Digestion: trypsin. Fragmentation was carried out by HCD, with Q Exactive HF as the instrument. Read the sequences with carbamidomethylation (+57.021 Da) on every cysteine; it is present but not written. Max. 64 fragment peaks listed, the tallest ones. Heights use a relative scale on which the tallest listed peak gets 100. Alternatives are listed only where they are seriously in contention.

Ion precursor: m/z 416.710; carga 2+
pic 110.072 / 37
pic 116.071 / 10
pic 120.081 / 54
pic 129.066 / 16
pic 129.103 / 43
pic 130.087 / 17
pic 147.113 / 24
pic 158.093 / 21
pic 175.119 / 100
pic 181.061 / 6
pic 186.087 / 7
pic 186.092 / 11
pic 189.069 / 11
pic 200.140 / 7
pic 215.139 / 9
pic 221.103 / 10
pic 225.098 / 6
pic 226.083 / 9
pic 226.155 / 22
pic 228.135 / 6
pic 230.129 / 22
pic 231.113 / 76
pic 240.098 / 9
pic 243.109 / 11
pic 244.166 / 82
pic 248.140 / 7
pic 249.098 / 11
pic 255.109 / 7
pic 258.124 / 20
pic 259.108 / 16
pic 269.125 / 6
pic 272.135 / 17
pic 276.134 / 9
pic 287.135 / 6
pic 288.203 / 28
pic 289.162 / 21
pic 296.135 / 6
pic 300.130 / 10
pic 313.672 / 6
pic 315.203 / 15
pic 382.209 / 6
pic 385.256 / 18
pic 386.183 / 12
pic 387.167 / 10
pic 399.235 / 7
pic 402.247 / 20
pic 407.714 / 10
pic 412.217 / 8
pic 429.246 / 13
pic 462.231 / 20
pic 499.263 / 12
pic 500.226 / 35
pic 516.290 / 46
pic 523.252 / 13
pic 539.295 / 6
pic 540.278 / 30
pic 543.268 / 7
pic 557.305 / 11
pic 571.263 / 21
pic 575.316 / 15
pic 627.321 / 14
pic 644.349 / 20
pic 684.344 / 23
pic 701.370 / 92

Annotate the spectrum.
{"158.09": "y1-NH3", "175.12": "y1", "189.07": "b2", "272.14": "y2-NH3", "289.16": "y2", "300.13": "internal GQN", "402.25": "y3", "499.26": "y4-NH3", "516.29": "y4", "627.32": "y5-NH3", "644.35": "y5", "684.34": "y6-NH3", "701.37": "y6"}

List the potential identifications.
MGQNLNR - 0.99

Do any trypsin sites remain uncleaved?
Count: 0.

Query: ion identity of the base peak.
At m/z 175.119: y1, corresponding to the last residue (R), charge 1+.

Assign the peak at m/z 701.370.
m/z 701.370 = y6; the last 6 residues (GQNLNR), charge 1+.

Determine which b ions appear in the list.
b2.